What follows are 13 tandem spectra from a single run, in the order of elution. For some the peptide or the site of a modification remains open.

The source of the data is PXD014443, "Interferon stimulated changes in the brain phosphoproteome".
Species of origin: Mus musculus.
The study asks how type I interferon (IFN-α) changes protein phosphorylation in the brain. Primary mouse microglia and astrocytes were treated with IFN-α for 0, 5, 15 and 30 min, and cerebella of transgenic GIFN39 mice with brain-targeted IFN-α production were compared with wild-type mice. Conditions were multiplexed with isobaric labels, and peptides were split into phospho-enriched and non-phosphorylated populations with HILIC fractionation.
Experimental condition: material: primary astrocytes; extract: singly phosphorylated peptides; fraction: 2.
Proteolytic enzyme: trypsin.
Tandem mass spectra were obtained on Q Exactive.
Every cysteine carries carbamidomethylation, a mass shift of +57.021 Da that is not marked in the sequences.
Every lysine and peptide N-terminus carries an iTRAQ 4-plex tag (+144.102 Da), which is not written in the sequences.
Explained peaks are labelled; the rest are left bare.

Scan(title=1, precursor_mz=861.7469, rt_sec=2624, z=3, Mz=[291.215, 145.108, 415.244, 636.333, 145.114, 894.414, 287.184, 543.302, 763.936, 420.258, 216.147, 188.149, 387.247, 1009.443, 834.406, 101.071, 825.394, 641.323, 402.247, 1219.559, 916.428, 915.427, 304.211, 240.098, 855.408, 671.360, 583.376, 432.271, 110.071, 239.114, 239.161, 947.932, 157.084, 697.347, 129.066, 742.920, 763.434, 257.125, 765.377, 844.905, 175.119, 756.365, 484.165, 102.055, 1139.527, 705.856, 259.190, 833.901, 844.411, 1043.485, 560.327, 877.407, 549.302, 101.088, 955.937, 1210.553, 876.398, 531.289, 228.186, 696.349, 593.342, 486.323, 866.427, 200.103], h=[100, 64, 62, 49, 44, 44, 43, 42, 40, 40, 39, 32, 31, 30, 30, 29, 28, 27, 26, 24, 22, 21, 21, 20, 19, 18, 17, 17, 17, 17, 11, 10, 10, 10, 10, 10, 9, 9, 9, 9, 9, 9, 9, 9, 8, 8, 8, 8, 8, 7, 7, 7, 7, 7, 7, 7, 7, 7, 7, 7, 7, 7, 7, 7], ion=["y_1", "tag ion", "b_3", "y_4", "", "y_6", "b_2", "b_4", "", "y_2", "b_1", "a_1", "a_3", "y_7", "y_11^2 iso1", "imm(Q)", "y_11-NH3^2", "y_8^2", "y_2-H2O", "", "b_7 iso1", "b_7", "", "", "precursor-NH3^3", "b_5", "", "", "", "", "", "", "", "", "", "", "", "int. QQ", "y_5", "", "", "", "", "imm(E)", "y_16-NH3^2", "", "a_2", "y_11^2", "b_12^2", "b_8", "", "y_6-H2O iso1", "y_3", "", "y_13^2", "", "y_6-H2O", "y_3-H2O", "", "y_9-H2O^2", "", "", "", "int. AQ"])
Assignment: AAQQQEDQEQKDEESEEK selected as M+2 (0.95)
Monoisotopic mass: 2580.2153 Da
Cleavages seen: 15 of 17
Protein's organism: Mus musculus

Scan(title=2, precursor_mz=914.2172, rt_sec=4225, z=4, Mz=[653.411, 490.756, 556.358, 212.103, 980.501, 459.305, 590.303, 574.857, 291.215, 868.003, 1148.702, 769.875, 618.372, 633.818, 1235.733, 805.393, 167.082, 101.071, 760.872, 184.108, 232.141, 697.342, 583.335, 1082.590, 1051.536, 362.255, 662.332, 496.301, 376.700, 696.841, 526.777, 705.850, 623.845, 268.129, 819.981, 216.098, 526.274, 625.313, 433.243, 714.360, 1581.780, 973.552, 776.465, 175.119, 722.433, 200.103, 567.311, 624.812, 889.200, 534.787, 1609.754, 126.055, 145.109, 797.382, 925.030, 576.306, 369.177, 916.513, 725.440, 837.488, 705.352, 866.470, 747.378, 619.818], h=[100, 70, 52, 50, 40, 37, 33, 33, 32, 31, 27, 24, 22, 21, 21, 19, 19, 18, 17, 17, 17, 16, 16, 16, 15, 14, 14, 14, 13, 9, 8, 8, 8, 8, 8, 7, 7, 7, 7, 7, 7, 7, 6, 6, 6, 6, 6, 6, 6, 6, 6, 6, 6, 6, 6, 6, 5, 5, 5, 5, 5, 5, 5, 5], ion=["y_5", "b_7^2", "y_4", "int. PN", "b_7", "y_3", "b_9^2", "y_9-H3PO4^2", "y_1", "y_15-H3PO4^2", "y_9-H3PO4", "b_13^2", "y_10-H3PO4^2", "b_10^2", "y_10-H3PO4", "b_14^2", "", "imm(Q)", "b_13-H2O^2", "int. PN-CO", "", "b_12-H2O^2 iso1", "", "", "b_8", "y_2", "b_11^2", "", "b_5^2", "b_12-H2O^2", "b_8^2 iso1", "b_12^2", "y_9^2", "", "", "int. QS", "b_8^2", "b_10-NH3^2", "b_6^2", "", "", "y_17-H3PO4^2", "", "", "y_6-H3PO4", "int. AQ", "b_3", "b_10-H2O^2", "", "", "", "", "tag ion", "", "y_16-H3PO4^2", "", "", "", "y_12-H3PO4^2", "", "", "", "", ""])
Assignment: REHANIDAQSGSQAPNPSTTISPGKS(+79.97)PPPAK selected as M+1 (0.98)
Monoisotopic mass: 3651.8372 Da
Cleavages seen: 17 of 30
Protein's organism: Mus musculus

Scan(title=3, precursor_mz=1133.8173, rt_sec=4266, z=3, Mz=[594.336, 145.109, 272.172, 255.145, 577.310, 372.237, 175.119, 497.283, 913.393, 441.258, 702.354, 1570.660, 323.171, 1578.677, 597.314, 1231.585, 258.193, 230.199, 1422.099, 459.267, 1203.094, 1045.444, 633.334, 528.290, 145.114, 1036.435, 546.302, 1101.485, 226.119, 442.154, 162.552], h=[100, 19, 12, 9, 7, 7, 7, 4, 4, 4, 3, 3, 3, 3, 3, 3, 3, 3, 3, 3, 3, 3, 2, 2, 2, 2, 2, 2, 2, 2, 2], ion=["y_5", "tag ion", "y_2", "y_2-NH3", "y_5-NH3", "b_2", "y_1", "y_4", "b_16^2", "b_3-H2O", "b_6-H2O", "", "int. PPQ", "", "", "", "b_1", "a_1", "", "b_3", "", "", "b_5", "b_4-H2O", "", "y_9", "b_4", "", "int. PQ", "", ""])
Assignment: LNSSSSSSNSSNEREDFDSTSSSST(+79.97)PPQPR selected as M+1 (0.25); alternatively LNSSSS(+79.97)SSNSSNEREDFDSTSSSSTPPQPR selected as M+1 (0.15); alternatively LNSSSSSSNSSNEREDFDSTSS(+79.97)SSTPPQPR selected as M+1 (0.05); alternatively LNSSSSSSNSSNEREDFDSTSSS(+79.97)STPPQPR selected as M+1 (0.05)
The peaks do not settle the modification site.

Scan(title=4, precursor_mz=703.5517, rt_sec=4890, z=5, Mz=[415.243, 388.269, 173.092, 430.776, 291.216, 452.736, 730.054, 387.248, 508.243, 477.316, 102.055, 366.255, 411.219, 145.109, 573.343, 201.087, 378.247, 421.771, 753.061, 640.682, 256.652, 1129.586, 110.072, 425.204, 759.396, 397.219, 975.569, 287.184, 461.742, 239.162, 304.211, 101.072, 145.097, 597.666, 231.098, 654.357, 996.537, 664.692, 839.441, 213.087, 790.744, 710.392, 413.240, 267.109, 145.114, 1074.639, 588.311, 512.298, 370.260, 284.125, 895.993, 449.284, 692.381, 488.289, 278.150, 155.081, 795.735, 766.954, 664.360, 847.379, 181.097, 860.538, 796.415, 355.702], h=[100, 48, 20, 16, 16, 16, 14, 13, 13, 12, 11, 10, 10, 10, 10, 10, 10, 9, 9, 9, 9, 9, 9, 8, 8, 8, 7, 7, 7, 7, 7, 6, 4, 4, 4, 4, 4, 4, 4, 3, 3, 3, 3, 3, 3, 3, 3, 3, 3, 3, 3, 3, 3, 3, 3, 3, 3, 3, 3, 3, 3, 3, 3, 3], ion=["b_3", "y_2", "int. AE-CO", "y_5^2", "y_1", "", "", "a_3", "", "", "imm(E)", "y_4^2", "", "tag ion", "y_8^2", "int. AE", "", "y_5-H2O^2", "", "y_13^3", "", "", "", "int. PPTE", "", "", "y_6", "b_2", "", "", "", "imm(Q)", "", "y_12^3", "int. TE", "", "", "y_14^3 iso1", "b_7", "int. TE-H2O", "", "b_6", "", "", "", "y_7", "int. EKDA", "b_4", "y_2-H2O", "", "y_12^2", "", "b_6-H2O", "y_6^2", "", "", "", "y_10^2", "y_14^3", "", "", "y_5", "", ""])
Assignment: AAQPPTET(+79.97)AESSQAEEEKDAVDEAKPK selected as M+1 (0.75); alternatively AAQPPTETAESS(+79.97)QAEEEKDAVDEAKPK selected as M+1 (0.10); alternatively AAQPPTETAES(+79.97)SQAEEEKDAVDEAKPK selected as M+1 (0.10)
The peaks do not settle the modification site.
Protein's organism: Mus musculus

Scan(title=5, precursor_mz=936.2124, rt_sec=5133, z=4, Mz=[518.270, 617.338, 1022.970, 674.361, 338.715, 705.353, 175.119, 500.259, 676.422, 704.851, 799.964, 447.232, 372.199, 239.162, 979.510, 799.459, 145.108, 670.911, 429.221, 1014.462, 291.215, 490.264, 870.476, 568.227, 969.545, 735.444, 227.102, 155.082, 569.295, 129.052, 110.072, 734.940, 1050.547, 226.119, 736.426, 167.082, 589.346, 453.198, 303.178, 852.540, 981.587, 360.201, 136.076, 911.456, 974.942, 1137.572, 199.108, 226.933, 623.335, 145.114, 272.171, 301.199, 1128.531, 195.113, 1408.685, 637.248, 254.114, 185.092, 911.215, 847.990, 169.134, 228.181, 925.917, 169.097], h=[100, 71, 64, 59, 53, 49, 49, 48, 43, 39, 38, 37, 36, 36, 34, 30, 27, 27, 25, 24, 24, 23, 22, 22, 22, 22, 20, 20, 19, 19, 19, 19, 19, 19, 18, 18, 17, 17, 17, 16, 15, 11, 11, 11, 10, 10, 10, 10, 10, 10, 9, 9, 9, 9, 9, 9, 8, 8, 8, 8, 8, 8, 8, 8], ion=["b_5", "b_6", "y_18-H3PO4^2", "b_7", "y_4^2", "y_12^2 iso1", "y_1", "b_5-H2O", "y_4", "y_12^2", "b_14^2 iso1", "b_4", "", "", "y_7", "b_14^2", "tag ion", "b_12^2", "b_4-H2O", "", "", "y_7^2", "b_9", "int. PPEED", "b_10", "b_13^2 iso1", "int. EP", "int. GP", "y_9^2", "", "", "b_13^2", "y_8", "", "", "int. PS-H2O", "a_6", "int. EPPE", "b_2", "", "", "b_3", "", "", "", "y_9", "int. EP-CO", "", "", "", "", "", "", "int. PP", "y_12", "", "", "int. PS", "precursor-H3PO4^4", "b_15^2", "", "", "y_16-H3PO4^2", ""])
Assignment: GTGSAVGPVVVKQEPPEEDS(+79.97)PSSSAGMDKTQR selected as M+2 (0.98)
Monoisotopic mass: 3738.8137 Da
Cleavages seen: 18 of 31
Protein's organism: Mus musculus

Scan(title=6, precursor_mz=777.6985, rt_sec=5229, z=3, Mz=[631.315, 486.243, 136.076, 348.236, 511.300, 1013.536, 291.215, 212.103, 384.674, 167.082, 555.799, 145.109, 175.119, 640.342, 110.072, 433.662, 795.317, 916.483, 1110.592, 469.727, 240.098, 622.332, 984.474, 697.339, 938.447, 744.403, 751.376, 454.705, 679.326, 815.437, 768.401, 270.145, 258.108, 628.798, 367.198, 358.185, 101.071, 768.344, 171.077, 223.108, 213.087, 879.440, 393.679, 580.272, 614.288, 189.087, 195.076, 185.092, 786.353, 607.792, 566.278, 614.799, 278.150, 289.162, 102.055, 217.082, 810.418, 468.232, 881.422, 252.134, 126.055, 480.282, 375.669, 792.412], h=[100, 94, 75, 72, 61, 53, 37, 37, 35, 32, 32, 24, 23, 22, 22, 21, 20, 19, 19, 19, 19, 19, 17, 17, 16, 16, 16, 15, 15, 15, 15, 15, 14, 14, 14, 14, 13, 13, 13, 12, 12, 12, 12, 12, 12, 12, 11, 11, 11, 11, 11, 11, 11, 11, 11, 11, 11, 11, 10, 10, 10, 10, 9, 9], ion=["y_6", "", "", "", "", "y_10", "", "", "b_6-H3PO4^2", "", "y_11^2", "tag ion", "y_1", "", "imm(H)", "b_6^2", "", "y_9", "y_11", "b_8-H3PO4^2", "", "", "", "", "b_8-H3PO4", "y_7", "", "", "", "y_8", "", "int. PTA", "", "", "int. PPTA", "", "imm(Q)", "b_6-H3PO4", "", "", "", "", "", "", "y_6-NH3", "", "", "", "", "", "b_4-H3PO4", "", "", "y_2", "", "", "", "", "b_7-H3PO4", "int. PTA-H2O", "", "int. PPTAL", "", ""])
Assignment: QS(+79.97)SHSDLGPSPPTALPSSANR selected as M+1 (0.35); alternatively QSSHS(+79.97)DLGPSPPTALPSSANR selected as M+1 (0.35); alternatively QSS(+79.97)HSDLGPSPPTALPSSANR selected as M+1 (0.30)
The peaks do not settle the modification site.
Protein's organism: Mus musculus

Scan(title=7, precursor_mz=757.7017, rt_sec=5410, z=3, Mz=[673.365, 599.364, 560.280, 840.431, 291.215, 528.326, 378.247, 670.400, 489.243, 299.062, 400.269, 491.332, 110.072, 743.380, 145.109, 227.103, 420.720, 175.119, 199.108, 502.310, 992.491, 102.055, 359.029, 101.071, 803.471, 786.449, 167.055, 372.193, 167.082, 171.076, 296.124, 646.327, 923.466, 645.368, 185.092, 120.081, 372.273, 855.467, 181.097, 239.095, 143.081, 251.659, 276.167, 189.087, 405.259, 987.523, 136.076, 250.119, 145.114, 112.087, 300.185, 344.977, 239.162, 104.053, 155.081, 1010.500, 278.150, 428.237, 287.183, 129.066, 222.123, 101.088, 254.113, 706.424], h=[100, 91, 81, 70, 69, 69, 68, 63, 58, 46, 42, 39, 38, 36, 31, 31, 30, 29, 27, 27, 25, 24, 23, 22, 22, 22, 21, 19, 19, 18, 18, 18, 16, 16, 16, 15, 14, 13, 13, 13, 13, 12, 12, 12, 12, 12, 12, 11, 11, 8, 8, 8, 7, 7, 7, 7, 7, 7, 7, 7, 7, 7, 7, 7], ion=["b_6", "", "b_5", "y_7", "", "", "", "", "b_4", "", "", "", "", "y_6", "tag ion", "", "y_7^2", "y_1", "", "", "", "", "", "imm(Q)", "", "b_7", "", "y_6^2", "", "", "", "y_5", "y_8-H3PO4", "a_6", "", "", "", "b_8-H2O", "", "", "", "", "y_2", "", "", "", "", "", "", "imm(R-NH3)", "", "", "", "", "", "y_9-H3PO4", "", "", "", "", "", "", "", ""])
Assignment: AGTDALLSTSTST(+79.97)PPQQNTR selected as M+1 (0.65); alternatively AGTDALLS(+79.97)TSTSTPPQQNTR selected as M+1 (0.15); alternatively AGTDALLSTSTS(+79.97)TPPQQNTR selected as M+1 (0.05)
The peaks do not settle the modification site.
Protein's organism: Mus musculus

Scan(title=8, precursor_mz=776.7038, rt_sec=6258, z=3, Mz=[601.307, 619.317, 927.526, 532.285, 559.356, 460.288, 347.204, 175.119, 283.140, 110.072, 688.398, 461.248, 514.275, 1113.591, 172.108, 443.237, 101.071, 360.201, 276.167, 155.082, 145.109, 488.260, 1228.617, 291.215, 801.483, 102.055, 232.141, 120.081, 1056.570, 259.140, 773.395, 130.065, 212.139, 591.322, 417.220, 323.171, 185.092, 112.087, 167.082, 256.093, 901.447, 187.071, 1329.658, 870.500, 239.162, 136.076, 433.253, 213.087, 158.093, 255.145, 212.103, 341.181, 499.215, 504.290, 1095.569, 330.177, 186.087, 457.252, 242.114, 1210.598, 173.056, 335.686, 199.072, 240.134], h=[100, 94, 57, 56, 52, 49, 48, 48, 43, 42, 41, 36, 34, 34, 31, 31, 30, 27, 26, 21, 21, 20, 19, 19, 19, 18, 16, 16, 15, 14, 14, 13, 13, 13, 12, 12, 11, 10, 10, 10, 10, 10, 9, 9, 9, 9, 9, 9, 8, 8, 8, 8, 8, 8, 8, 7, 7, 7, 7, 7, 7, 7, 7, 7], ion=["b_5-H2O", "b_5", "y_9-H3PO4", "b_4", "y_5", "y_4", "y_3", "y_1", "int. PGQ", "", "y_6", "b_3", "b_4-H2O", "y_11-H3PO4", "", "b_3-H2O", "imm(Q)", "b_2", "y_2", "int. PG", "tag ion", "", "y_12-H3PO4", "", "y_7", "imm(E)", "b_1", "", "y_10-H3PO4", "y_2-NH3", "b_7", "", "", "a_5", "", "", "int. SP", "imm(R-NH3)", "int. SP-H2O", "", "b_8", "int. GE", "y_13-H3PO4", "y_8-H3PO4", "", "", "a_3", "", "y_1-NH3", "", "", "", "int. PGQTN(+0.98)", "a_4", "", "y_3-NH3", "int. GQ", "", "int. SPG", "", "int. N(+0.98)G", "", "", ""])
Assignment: SQTASPGQTN(+0.98)GEGS(+79.97)LEVLATR (0.85)
Monoisotopic mass: 2327.0764 Da
Cleavages seen: 14 of 20
Protein's organism: Mus musculus

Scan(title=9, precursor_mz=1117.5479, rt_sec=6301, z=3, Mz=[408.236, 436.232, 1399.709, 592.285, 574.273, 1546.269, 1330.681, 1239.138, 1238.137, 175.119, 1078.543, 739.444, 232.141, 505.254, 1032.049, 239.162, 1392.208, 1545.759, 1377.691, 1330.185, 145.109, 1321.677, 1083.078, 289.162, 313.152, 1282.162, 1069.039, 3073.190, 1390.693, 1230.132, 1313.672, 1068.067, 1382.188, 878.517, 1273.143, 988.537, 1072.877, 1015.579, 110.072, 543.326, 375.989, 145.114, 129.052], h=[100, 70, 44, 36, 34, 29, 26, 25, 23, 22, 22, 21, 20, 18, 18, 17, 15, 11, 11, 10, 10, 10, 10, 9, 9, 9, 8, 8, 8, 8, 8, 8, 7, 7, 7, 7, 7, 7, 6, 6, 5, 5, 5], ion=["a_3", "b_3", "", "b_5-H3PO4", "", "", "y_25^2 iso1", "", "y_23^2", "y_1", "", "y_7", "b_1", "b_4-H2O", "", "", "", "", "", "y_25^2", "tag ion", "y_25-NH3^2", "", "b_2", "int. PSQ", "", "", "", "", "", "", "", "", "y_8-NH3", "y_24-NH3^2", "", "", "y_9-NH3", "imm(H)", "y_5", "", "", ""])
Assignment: SGFSS(+79.97)PSPSQTSSLGTAFTQHHRPVITGPR selected as M+2 (0.65); alternatively SGFS(+79.97)SPSPSQTSSLGTAFTQHHRPVITGPR selected as M+2 (0.20)
The peaks do not settle the modification site.
Protein's organism: Mus musculus

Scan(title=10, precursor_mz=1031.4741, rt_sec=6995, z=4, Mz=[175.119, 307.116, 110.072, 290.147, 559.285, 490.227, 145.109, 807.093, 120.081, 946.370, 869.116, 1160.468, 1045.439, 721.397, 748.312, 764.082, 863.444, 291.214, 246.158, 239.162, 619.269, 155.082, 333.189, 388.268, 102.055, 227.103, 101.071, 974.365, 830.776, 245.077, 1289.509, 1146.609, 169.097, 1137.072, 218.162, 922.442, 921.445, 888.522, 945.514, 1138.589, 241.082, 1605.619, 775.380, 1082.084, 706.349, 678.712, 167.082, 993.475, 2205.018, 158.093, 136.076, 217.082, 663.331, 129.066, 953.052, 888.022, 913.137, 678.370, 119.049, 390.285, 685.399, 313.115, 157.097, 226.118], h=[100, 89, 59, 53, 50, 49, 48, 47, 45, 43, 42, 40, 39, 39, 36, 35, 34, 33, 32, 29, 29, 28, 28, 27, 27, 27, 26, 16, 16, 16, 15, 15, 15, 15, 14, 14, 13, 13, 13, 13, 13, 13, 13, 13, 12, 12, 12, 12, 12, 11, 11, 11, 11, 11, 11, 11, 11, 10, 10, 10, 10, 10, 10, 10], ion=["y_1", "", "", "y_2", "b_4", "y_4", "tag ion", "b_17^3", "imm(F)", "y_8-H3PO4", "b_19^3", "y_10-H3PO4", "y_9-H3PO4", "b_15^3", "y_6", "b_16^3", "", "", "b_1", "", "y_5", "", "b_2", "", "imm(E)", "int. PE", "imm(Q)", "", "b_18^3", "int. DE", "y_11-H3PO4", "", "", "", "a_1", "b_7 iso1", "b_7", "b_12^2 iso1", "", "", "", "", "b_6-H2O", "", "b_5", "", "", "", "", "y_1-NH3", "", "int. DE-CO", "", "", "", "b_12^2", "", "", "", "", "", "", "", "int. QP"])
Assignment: TSPEFSQPLKKVEEEQEADEEDVS(+79.97)EEEAEDR selected as M+2 (0.75); alternatively TSPEFSQ(+0.98)PLKKVEEEQEADEEDVS(+79.97)EEEAEDR selected as M+1 (0.20)
A deamidated peptide is hard to tell from a heavier isotope of the unmodified one.
Protein's organism: Mus musculus

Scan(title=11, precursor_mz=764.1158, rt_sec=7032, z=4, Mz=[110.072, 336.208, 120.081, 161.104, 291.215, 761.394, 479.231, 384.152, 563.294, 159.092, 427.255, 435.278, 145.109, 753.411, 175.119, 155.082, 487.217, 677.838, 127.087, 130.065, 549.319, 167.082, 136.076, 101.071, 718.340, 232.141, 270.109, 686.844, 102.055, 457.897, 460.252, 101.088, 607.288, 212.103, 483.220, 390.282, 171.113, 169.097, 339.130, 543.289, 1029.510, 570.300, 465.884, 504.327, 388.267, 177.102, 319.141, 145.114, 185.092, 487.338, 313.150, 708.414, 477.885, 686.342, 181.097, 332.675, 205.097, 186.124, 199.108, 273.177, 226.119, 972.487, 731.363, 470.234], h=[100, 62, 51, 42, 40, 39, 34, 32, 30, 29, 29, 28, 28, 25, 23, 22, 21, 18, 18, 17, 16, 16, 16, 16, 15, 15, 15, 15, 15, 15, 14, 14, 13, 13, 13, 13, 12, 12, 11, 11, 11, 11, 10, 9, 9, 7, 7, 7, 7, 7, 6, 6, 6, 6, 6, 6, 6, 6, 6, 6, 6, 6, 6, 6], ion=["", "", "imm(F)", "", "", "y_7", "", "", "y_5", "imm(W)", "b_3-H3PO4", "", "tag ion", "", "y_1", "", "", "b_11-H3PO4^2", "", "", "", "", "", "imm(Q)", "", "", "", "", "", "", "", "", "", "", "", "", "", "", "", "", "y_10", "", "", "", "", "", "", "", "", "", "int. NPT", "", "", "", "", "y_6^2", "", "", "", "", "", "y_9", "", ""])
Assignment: RGS(+79.97)PPRNNFSDLGQSWGPNPTPGFSR selected as M+1 (0.60); alternatively RGSPPRNNFSDLGQS(+79.97)WGPNPTPGFSR selected as M+1 (0.20); alternatively RGSPPRNNFS(+79.97)DLGQSWGPNPTPGFSR selected as M+1 (0.10)
The peaks do not settle the modification site.
Protein's organism: Mus musculus

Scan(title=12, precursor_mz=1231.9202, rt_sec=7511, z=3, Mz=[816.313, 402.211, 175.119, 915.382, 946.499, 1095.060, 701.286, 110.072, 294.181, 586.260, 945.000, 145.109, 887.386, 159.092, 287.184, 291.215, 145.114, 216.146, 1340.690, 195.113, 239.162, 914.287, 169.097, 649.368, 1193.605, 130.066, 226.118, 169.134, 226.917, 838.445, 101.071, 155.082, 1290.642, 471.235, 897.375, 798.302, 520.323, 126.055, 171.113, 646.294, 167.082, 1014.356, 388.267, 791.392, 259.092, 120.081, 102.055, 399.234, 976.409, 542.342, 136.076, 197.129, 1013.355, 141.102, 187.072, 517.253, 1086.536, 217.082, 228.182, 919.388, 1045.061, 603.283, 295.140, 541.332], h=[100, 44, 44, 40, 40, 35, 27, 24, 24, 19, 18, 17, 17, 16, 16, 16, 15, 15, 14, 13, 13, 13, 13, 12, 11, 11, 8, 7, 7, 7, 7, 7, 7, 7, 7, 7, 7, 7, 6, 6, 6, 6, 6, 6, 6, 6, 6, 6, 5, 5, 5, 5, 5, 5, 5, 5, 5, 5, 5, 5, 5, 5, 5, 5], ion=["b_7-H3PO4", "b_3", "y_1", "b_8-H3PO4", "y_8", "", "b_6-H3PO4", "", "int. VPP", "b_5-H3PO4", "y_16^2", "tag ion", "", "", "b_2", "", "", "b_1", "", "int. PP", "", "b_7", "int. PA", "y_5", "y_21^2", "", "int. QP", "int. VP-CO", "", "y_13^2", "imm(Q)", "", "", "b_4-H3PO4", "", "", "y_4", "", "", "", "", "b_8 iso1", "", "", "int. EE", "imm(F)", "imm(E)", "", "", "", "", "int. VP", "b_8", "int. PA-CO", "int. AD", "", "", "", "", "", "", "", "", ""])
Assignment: AADS(+79.97)DDDVPPVPTPSDGGVNKNTQPAEEFVVR selected as M+2 (0.90)
Monoisotopic mass: 3690.7294 Da
Cleavages seen: 12 of 31
Protein's organism: Mus musculus

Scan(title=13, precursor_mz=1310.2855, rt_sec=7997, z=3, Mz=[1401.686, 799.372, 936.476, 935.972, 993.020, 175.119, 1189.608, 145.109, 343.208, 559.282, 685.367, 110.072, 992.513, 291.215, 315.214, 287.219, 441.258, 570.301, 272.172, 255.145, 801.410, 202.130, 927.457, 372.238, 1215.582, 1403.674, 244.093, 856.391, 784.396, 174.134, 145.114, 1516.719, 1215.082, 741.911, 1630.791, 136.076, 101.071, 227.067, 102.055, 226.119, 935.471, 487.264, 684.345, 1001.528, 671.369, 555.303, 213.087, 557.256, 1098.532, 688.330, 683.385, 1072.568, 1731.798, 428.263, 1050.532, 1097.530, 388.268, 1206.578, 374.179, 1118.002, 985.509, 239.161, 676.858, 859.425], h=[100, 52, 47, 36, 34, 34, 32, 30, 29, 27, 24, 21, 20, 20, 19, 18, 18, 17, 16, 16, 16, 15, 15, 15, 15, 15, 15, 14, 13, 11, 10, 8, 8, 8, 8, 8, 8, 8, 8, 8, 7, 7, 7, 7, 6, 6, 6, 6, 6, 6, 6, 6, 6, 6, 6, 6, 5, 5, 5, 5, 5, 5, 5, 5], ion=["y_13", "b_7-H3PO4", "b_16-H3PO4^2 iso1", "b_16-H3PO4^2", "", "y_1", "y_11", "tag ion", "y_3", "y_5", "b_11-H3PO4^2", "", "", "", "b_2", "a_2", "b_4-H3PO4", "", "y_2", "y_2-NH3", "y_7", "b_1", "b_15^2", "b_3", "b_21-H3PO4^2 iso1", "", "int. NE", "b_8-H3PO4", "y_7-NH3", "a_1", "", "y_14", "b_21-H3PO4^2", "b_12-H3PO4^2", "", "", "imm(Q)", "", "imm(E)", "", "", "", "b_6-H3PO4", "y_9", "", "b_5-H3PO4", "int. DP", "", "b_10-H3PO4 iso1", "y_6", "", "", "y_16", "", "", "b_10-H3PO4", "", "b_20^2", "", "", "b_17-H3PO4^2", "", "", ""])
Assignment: GLGS(+79.97)NEDGLQKLGSEDVESQDPDSTSLLESEAPR selected as M+1 (0.99)
Monoisotopic mass: 3926.8150 Da
Cleavages seen: 15 of 33
Protein's organism: Mus musculus